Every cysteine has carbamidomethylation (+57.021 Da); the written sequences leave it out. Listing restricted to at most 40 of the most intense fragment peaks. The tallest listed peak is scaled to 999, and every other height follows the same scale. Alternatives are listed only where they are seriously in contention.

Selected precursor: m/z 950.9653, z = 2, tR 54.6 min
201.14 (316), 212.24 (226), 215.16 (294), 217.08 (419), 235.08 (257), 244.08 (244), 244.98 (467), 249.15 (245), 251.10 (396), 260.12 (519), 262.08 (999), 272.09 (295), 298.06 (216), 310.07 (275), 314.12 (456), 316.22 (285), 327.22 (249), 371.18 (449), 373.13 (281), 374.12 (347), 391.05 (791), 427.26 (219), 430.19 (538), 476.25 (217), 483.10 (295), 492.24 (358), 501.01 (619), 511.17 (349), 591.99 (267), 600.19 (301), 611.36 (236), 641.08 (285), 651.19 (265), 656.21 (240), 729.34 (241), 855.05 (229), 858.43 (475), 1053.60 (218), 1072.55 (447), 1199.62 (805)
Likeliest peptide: M(+15.99)NETSSYTIEEVAGLLK - high, 99%
Explained intensity: 45%
Cleavages seen: 10 of 16
Neutral mass: 1899.916 Da
Order not shown by the fragments: M1-N2, S5-Y7, T8-I9, G14-L15, L16-K17
Fragment ions: y2 (260.12), y4 (430.19), y5 (501.01), y6 (600.19), y7 (729.34), y8 (858.43), y10 (1072.55), b2 (262.08), b3 (391.05), b4 (492.24), b2-H2O (244.08), b2-NH3 (244.98), b3-NH3 (374.12), y3 or b3-H2O (373.13)

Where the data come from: This sample is of Bacillus subtilis subsp. subtilis NCIB 3610 = ATCC 6051 = DSM 10 origin. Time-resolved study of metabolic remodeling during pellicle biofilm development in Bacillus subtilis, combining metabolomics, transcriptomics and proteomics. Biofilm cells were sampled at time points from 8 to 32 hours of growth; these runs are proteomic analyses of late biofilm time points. Recorded for this sample: strain: NCIB 3610; material: pellicle biofilm cells; time: 32 h. Protease for the digest: trypsin. The fragments were produced by HCD. The fragment scans are low resolution (about ±0.5 m/z).